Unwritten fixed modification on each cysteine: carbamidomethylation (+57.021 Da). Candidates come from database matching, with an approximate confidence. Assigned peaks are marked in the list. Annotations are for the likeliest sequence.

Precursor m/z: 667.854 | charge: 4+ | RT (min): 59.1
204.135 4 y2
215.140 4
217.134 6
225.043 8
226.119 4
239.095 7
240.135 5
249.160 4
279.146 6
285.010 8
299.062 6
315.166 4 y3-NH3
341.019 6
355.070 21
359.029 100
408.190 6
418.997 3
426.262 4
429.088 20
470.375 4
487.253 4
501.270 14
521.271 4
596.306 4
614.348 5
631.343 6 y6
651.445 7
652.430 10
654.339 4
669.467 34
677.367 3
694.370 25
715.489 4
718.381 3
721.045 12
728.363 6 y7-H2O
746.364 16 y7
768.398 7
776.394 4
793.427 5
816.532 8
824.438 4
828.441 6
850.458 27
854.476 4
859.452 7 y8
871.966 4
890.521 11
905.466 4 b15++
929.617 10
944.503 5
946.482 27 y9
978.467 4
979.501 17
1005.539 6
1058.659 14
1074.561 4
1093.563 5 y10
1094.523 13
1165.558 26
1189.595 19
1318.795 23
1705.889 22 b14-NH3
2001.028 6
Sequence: KYIEKLM[Oxidation]EEGKLPFSIDDALQGK
Conf.: 0.90
Monoisotopic mass: 2667.3830 Da | Share of listed intensity explained: 15% | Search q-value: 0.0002 | Protein match: rRNA-processing protein EFG1 (CAALFM_C504910WA, Q5AK42) | Location: 178-200 | Species: Candida albicans | Neutral mass: 2667.387 Da | Order not shown by the fragments: K1-P13, D18-Q21, G22-K23

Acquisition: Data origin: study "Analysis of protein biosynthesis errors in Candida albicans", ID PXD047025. Organism(s): Candida albicans. Sample details: strain: T0; genotype: wild type; material: cells; medium: YPD; time: exponential phase (OD 1.0-1.5). The protease here was trypsin. Run on Q Exactive.